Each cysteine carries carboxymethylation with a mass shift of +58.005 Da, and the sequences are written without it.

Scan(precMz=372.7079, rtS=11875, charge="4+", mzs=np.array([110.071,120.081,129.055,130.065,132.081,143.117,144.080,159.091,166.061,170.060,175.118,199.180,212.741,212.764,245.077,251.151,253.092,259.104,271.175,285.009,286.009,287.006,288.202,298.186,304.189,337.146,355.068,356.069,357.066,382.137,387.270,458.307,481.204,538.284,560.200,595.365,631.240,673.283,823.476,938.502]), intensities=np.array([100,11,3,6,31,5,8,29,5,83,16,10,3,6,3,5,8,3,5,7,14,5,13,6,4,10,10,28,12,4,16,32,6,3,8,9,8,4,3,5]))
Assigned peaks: y1 175.12, y2 288.20, y3 387.27, y4 458.31, y5 595.37, y5 2+ 298.19, y7 823.48, y8 938.50, y9 2+ 538.28, y2-NH3 271.18, internal-DE 245.08, internal-LH 251.15, internal-HD 253.09, internal-HDE 382.14, internal-HDEV 481.20, immonium H 110.07, immonium W 159.09
Assignment: WLLHDEVHAVLR
Est. probability: 0.99
Chemical formula: C69H106N20O17; Precursor mass error: -1.3 ppm; Matched intensity: 48%; Bonds covered: 8 of 11; Protein: Protein rogdi homolog (ROGDI, U3BVX9); Residues: 21-32; Organism: Callithrix jacchus; Order taken from the database: W1-L3, E6-V7

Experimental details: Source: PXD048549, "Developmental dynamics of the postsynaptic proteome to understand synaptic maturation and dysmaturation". Species listed for the study: Callithrix jacchus and Mus musculus. Conditions of this sample: health: normal; time: adult; extract: postsynaptic density fraction. The protease used was trypsin. The fragmentation method was HCD, and the measurements were made on Q Exactive HF-X.